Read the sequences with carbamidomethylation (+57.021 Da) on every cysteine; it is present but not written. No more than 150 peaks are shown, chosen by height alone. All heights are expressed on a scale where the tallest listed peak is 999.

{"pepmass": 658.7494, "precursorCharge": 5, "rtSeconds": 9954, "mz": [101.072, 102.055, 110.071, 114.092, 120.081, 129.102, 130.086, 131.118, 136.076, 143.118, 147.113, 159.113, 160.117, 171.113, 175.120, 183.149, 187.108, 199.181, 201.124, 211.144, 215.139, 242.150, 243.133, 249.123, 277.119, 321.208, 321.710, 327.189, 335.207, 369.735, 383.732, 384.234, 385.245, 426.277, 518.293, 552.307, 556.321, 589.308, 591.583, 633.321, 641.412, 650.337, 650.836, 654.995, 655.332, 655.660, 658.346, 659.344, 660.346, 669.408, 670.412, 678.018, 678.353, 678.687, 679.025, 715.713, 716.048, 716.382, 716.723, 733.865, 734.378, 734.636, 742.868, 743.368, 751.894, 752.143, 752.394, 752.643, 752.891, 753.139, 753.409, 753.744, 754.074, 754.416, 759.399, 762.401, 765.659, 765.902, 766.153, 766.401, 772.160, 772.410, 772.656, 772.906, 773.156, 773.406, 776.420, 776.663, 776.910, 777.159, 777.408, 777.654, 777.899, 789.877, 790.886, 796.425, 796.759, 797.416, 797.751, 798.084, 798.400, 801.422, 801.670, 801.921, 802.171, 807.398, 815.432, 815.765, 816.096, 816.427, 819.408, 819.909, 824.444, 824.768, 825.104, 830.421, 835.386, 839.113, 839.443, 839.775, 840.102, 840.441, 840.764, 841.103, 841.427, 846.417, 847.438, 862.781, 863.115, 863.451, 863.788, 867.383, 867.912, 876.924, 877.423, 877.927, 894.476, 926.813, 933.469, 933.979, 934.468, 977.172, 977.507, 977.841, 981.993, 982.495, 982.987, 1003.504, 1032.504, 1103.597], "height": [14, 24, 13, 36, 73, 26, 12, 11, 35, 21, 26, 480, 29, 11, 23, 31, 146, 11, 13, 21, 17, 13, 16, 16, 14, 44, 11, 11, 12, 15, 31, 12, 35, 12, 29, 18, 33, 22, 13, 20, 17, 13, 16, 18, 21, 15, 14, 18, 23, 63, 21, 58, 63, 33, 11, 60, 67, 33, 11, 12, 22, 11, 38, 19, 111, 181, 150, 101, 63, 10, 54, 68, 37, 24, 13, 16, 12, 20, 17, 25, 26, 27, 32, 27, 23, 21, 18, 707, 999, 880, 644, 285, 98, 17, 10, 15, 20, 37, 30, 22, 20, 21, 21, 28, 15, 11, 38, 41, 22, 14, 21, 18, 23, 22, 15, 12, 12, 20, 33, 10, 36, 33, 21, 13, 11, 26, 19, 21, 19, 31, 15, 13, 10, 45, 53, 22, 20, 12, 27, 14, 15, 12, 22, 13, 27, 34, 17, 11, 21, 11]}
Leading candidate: SVVARFDAGELITQRELVSRQVSDDLTER (prob. 0.90)
Theoretical neutral mass: 3288.7062 Da | Precursor error: +1.3 ppm | Explained intensity: 20% | Bonds covered: 12 of 28 | Protein match: Prohibitin 1 (PHB1, P35232) | Location: 129-157 | Stretches of unproven order: S1-V2, V3-D7, T13-E16, L17-V22, S23-D24, L26-E28
Fragment matches: 175.12 is y1+, 518.29 is y4+, 633.32 is y5+, 835.39 is y7+, 759.40 is y13++, 678.02 is y17+++, 715.71 is y18+++, 753.41 is y19+++, 796.43 is y20+++, 815.43 is y21+++, 839.11 is y22+++, 187.11 is b2+, 1032.50 is b10+, 159.11 is a2+, 101.07 is immonium Q, 102.06 is immonium E, 120.08 is immonium F, 160.12 is a2+ 13C, 678.35 is y17+++ 13C, 678.69 is y17+++ 13C2, 679.03 is y17+++ 13C3, 716.05 is y18+++ 13C, 716.38 is y18+++ 13C2, 716.72 is y18+++ 13C3, 753.74 is y19+++ 13C, 754.07 is y19+++ 13C2, 796.76 is y20+++ 13C, 815.77 is y21+++ 13C, 816.10 is y21+++ 13C2, 816.43 is y21+++ 13C3, 839.44 is y22+++ 13C, 839.78 is y22+++ 13C2

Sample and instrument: organism=Homo sapiens. Conditions of this sample: method: Q Exactive, LC-MS/MS. Cleavage enzyme: trypsin. Note that fragmentation was by HCD.